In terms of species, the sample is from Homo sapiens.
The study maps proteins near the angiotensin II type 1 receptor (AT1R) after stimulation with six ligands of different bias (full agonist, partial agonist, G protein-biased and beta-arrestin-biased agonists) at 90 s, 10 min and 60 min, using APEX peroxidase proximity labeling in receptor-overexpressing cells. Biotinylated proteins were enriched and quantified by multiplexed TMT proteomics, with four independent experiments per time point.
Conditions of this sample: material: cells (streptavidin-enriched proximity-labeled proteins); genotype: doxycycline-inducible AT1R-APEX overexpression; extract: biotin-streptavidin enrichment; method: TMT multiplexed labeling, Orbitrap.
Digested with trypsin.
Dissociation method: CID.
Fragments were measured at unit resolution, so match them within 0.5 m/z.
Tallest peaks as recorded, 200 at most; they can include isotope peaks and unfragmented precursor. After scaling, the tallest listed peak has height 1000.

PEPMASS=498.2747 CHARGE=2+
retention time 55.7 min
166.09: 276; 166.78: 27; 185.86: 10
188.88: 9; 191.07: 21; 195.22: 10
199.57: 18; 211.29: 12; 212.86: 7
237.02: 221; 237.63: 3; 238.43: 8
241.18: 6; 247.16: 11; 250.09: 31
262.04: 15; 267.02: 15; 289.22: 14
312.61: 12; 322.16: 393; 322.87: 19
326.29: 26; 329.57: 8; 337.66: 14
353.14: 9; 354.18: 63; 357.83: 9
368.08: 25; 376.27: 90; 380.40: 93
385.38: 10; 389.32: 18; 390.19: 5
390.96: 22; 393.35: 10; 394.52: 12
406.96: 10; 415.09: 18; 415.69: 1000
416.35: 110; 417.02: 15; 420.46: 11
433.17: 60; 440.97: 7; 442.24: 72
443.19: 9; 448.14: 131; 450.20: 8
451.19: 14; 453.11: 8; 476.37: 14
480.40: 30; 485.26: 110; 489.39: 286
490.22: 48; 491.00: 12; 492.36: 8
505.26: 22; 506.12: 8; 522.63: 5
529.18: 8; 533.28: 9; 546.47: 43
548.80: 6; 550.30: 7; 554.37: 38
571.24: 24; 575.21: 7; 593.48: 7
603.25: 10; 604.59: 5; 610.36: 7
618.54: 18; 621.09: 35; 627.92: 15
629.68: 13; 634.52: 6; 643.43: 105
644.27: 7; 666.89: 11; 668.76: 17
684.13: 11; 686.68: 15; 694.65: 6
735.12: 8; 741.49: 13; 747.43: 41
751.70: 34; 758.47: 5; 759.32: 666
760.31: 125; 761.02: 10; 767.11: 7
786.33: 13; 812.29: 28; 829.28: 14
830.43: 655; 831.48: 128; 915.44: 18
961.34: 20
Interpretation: [TMT6plex]-VLEGMAF
Confidence: 0.99
Modified residues: a TMT 6/10/11-plex tag on the N-terminus; Monoisotopic mass: 994.5360 Da; Precursor mass error: -1.2 ppm; Bonds covered: 5 of 6; From protein: Myotubularin-related protein 5 (SBF1, O95248); Residues: 420-426; Neutral mass: 994.535 Da; Cleavage: one end was not made by the enzyme; Residues whose order the peaks leave open: V1-L2
Identified fragments:
ion	m/z
y1+	166.09
y2+	237.02
y3+	368.08
b2+	442.24
b2+ 13C	443.19
prec-H2O++	489.39
b3+	571.24
b5+	759.32
b5+ 13C	760.31
b6-H2O+	812.29
b6+	830.43
b6+ 13C	831.48